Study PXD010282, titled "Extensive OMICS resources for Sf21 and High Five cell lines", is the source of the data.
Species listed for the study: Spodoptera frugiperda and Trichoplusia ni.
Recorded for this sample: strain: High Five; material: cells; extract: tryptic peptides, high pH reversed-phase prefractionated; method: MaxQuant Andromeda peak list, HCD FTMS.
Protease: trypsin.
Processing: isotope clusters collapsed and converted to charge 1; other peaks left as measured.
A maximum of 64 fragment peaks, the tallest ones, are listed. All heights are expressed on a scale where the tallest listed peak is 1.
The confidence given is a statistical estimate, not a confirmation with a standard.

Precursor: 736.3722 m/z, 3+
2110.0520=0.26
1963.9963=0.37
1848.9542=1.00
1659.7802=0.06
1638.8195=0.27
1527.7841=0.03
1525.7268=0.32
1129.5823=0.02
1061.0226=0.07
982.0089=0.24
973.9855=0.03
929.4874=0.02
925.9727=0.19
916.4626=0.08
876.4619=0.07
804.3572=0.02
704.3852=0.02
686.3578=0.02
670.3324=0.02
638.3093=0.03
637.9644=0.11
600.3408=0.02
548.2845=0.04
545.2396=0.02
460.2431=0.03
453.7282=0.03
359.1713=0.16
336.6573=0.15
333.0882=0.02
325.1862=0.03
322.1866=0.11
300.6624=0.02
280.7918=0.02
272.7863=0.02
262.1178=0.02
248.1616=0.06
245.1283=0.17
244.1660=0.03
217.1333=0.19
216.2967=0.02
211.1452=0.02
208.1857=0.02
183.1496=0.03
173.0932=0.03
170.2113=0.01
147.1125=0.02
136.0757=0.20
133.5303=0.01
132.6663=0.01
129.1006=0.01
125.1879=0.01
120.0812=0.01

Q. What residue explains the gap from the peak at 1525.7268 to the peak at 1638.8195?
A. Delta = 113.0927; match: leucine or isoleucine (L/I) (residue mass 113.0841).

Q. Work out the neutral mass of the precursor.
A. Multiplying (m/z − 1.00728) by 3 gives a neutral mass of 2206.095 Da.

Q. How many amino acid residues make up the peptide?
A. 18 amino acid residues.

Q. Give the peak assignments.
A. {"322.1866": "y2", "548.2845": "y4", "704.3852": "y5", "670.3324": "y10++", "1525.7268": "y12", "1638.8195": "y13", "876.4619": "y14++", "1848.9542": "y15", "982.0089": "y16++", "2110.0520": "y17", "245.1283": "b2", "359.1713": "b3", "929.4874": "y7-NH3", "916.4626": "y15-NH3++", "217.1333": "a2", "183.1496": "int(PL-CO)", "211.1452": "int(PL)", "262.1178": "int(FN)", "325.1862": "int(NPL)", "120.0812": "Imm-F", "136.0757": "Imm-Y"}

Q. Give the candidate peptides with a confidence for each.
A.
1. PFNPLLGETYELERPEFR (prob. 0.99)

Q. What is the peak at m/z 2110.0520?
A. The peak at m/z 2110.0520 is y17: the last 17 residues (FNPLLGETYELERPEFR), charge 1+.

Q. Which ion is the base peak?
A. For m/z 1848.9542, the assignment is y15: the last 15 residues (PLLGETYELERPEFR), charge 1+.

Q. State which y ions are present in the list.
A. y2, y4, y5, y10, y12, y13, y14, y15, y16 and y17.

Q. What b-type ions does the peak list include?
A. b2 and b3.